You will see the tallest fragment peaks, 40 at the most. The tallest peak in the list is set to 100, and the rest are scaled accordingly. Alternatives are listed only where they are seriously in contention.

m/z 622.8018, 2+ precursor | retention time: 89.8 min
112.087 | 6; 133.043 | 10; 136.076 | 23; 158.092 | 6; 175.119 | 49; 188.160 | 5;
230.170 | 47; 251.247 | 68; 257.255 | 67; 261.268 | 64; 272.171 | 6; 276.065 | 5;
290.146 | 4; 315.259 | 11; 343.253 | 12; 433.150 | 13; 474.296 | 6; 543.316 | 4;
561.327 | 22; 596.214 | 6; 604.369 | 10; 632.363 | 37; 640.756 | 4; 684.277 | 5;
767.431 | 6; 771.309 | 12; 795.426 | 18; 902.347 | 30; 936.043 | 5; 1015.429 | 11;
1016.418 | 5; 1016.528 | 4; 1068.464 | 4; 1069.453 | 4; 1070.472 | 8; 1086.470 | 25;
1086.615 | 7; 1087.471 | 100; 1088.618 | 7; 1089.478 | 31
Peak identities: {"immonium R-NH3": 112.087, "immonium C(cam)": 133.043, "immonium Y": 136.076, "y1-NH3": 158.092, "y1": 175.119, "whole tag": 230.170, "y2": 290.146, "a1": 315.259, "b1": 343.253, "y3-NH3": 433.150, "b2": 474.296, "b3-H2O": 543.316, "b3": 561.327, "y4-NH3": 596.214, "a4": 604.369, "b4": 632.363, "y5": 684.277, "a5": 767.431, "y6": 771.309, "b5": 795.426, "y7": 902.347}
Top candidate: [TMT6plex]-LMSAYC[Carbamidomethyl]DR
Conf.: 0.99
Chemical formula: C49[13C]4H86N13[15N]O16S2
Precursor mass error: -0.1 ppm
Intensity explained: 44%
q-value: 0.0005
Protein match: Small ubiquitin-related modifier (MGAL_10B028071, A0A8B6BTU3)
Observed mass: 1243.589 Da
Residues whose order the peaks leave open: none

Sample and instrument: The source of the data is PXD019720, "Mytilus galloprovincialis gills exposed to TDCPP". The biological material was derived from Mytilus galloprovincialis. The sample: run type: fraction series; material: gills; mixed conditions: control, solvent control (acetone) and TDCPP 10 µg/L at 7 and 28 days; extract: high pH reversed-phase peptide fraction; fraction: fraction 4. The proteins underwent trypsin digestion. Instrument = LTQ Orbitrap Elite.